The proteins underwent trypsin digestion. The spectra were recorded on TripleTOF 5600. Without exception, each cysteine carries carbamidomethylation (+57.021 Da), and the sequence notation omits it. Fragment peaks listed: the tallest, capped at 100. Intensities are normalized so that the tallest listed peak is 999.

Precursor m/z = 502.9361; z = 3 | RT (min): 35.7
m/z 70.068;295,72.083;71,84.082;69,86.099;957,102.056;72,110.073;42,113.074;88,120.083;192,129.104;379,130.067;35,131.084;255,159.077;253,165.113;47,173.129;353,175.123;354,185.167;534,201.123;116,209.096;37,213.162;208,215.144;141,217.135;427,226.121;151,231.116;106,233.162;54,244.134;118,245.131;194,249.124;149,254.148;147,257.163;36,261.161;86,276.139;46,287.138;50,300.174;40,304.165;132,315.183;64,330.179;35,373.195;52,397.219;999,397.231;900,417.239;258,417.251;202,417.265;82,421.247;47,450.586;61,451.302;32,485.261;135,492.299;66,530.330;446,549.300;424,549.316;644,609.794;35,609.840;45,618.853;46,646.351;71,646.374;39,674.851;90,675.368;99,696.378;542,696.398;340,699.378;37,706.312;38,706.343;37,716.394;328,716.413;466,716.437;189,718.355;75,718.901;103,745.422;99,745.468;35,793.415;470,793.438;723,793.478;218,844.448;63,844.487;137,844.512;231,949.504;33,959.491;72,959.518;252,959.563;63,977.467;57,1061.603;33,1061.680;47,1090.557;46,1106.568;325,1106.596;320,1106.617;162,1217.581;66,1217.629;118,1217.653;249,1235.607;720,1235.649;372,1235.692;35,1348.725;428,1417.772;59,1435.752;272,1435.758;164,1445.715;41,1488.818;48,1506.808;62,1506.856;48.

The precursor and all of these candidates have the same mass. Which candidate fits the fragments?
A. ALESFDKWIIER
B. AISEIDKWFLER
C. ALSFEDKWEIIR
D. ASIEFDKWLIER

Answer: D
Per candidate, the matched b and y ions number 10 for A, 6 for B, 7 for C and 13 for D.

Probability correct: 0.99
Fragment annotation:
y2 +ER 304.165
y3 +I 417.251
y4 +L 530.330
y5 +W 716.413
y6 +K 844.512
y7 +D 959.518
y8 +F 1106.596
y9 +E 1235.649
y10 +I 1348.725
y11 +S 1435.758
b2 +AS 159.077
b8 977.467
b9 +L 1090.557
y2-NH3 287.138
y5-NH3 699.378
y9-H2O 1217.629
y11-H2O 1417.772
b3-H2O 254.148
a2 131.084
imm. K-NH3 84.082
imm. L/I 86.099
imm. E 102.056
imm. F 120.083